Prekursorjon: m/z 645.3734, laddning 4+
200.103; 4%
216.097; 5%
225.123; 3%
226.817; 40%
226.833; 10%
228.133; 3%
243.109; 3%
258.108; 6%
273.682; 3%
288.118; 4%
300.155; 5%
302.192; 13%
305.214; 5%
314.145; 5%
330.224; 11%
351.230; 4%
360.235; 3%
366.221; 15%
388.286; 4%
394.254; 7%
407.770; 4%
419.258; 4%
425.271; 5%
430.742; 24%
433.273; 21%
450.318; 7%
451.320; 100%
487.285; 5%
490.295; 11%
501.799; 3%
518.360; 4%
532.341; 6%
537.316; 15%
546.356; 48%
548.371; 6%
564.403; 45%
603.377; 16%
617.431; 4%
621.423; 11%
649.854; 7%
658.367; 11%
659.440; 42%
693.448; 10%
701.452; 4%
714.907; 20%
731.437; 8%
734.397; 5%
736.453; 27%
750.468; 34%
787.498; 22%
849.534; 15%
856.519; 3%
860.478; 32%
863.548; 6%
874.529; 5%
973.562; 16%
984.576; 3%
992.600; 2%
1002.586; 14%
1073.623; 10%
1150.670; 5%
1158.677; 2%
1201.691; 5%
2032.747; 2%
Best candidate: [+304.2071]-QLLQSQAQNISAELGELK[+304.2071]
Conf.: confident, 99%
Modifications: a TMTpro tag on the N-terminus and a TMTpro tag on K18
Formula: C100[13C]14H194N26[15N]4O36
Calculated mass: 2577.4623 Da
Error: +0.8 ppm
Cleavages seen: 15 of 17
Protein: ABC-type transporter (Bd2207, Q6ML16)
Protein positions: 60-77
Taxon: Bdellovibrio bacteriovorus
Residues the ladder does not order: N9-I10, S11-A12
Interpreted peaks: 451.32 (y1), 564.40 (y2), 693.45 (y3), 750.47 (y4), 863.55 (y5), 992.60 (y6), 1150.67 (y8), 433.27 (b1), 546.36 (b2), 659.44 (b3), 787.50 (b4), 874.53 (b5), 1002.59 (b6), 1073.62 (b7), 1201.69 (b8), 856.52 (b5-H2O), 984.58 (b6-H2O), 518.36 (a2), 200.10 (int. QA), 216.10 (int. QS), 228.13 (int. NI), 243.11 (int. QN), 288.12 (int. SAE), 300.16 (int. ELG), 314.15 (int. AQN), 305.21 (tag ion)
Likely interfering peptide: [+304.2071]-NALQELIIDGIK[+304.2071] (3+, m/z 645.73): 490.30 (b2), 603.38 (b3), 621.42 (y3), 731.44 (b4), 736.45 (y4), 849.53 (y5), 860.48 (b5), 973.56 (b6)

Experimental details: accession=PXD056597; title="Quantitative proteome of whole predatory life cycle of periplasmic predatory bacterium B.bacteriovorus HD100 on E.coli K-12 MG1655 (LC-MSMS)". Material from Bdellovibrio bacteriovorus HD100 was analysed. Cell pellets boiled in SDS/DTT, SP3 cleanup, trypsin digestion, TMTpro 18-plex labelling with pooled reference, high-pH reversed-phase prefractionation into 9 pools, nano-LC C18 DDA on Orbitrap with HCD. Conditions of this sample: strain: HD100 and K-12 MG1655; material: cell pellet; genotype: wild type; medium: Ca/HEPES buffer. Enzyme: trypsin. Instrument = Orbitrap Fusion Lumos.